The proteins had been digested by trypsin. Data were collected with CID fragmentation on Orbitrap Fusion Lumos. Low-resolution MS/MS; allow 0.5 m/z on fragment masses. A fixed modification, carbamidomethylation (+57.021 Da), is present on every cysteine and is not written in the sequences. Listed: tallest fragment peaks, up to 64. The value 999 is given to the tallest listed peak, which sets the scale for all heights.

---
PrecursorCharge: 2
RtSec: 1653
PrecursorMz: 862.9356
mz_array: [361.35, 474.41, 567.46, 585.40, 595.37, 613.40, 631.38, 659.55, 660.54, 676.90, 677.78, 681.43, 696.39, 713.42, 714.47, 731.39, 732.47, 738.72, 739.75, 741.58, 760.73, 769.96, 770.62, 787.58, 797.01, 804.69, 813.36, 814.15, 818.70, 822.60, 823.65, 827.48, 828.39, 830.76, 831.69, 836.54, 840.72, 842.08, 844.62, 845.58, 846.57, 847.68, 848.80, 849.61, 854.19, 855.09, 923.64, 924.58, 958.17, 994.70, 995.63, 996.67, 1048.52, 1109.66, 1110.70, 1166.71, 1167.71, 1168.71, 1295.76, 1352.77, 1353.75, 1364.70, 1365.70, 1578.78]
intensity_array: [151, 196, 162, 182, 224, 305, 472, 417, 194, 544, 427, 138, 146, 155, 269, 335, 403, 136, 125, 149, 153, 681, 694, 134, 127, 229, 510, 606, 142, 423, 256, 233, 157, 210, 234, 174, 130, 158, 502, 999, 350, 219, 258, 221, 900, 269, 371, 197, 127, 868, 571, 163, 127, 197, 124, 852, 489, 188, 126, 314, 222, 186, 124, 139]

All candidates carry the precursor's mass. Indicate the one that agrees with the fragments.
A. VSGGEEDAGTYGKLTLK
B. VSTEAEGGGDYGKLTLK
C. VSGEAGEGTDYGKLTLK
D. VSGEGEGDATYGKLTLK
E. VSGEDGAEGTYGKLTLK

Option D. The b and y ions that match come to 12 for A, 10 for B, 11 for C, 17 for D and 13 for E.

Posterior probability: 99%
Assignments: 854.19 = prec-18^2 | 994.70 = y9 | 1166.71 = y11 | 769.96 = y15^2 | 995.63 = y9 13C | 676.90 = y13^2 | 813.36 = y16^2 | 1167.71 = y11 13C | 822.60 = y7 | 659.55 = y6 | 923.64 = y8 | 731.39 = b8 | 1352.77 = y13 | 823.65 = y7 13C | 1353.75 = y13 13C | 1109.66 = y10 | 924.58 = y8 13C | 474.41 = y4 | 660.54 = y6 13C | 1364.70 = b14 | 585.40 = y5-17 | 713.42 = b8-18 | 361.35 = y3 | 741.58 = y14^2 | 1578.78 = b16 | 1048.52 = b11-18 | 1295.76 = y12 | 1365.70 = b14 13C | 1110.70 = y10 13C